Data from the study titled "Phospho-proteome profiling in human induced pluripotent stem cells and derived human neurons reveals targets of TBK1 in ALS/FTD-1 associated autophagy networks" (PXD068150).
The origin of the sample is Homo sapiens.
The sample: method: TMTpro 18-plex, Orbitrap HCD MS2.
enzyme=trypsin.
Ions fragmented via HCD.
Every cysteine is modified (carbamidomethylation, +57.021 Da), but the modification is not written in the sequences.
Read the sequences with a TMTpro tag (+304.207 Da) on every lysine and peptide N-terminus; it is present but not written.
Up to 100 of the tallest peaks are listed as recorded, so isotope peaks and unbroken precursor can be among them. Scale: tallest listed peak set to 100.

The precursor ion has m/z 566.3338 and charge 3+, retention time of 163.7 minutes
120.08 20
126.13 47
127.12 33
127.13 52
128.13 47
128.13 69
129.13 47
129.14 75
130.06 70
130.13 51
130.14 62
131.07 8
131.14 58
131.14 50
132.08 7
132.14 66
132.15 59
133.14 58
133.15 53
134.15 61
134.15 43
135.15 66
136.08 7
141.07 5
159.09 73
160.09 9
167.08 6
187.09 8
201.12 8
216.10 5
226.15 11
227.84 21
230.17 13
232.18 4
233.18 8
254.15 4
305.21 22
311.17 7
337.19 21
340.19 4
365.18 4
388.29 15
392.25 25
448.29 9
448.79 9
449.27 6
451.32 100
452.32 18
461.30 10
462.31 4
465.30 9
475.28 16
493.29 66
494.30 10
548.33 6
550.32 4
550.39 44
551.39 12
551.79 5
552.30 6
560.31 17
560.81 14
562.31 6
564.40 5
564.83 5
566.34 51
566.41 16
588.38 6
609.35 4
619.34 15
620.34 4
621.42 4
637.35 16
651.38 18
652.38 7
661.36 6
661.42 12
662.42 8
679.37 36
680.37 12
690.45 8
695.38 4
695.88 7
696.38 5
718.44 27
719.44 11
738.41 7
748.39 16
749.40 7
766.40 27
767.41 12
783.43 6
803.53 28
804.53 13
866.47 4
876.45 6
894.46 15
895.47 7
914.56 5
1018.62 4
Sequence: STWSQLS[-18.0106]AVK
ID confidence: good
Other candidates: none
Modifications: dehydration on S7; Elemental formula: C65[13C]14H127N15[15N]4O21; Error: -0.5 ppm; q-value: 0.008; Protein: Rho guanine nucleotide exchange factor 26 (ARHGEF26, Q96DR7); Residues: 416-425; Measured neutral mass: 1695.980 Da; Stretches of unproven order: none
Fragment annotation:
  451.32 y1
  550.39 y2
  621.42 y3
  690.45 y4
  803.53 y5
  1018.62 y7
  392.25 b1
  493.29 b2
  679.37 b3
  766.40 b4
  894.46 b5
  914.56 y6-17
  475.28 b2-18
  661.36 b3-18
  748.39 b4-18
  876.45 b5-18
  465.30 a2
  651.38 a3
  738.41 a4
  866.47 a5
  141.07 int S[-18.0106]A
  216.10 int SQ
  254.15 int LS[-18.0106]A
  311.17 int QLS[-18.0106]
  159.09 W immonium
  305.21 tag ion
  126.13 reporter ion
  127.12 reporter ion
  127.13 reporter ion
  128.13 reporter ion
  128.13 reporter ion
  129.13 reporter ion
  129.14 reporter ion
  130.13 reporter ion
  130.14 reporter ion
  131.14 reporter ion
  131.14 reporter ion
  132.14 reporter ion
  132.15 reporter ion
  133.14 reporter ion
  133.15 reporter ion
  134.15 reporter ion
  134.15 reporter ion
  135.15 reporter ion
  160.09 W immonium+i
  452.32 y1+i
  494.30 b2+i
  551.39 y2+i
  652.38 a3+i
  680.37 b3+i
  749.40 b4-18+i
  767.41 b4+i
  804.53 y5+i
  895.47 b5+i